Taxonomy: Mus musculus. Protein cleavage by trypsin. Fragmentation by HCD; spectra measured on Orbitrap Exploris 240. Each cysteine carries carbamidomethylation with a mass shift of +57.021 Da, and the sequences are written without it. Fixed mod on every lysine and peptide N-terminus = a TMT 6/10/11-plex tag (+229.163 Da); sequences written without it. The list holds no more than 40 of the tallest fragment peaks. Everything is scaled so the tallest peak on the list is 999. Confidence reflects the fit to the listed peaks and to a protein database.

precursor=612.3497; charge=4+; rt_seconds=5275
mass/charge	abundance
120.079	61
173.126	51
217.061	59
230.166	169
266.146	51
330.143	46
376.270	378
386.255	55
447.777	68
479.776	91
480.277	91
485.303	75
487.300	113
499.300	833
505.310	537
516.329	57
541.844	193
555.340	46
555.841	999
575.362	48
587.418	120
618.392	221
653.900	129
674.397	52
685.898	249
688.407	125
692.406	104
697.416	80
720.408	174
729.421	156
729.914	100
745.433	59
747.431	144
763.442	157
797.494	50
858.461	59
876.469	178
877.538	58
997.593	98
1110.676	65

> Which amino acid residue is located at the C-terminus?
K, that is, lysine.

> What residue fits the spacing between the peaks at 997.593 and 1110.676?
The difference is 113.083, which corresponds to leucine or isoleucine (L/I), residue mass 113.084.

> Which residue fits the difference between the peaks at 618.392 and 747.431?
Peak-to-peak difference 129.039; matches glutamate (E), residue mass 129.043.

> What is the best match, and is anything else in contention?
KPSPEILM[Oxidation]SLEELEK
Estimated confidence: 99%

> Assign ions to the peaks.
376.270 is y1 +K | 505.310 is y2 +E | 618.392 is y3 +L | 747.431 is y4 +E | 876.469 is y5 +E | 587.418 is b1 +K | 386.255 is b3(2+) +PS | 997.593 is b5 +PE | 499.300 is b5(2+) | 1110.676 is b6 +I | 555.841 is b6(2+) | 685.898 is b8(2+) +LM[Oxidation] | 729.421 is b9(2+) +S | 487.300 is y2-H2O | 858.461 is y5-H2O | 720.408 is b9-H2O(2+) | 230.166 is cleaved tag

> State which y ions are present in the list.
y1, y2, y3, y4 and y5.

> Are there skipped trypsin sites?
No.

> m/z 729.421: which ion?
At m/z 729.421: b9(2+), corresponding to the first 9 residues (KPSPEILMS), charge 2+.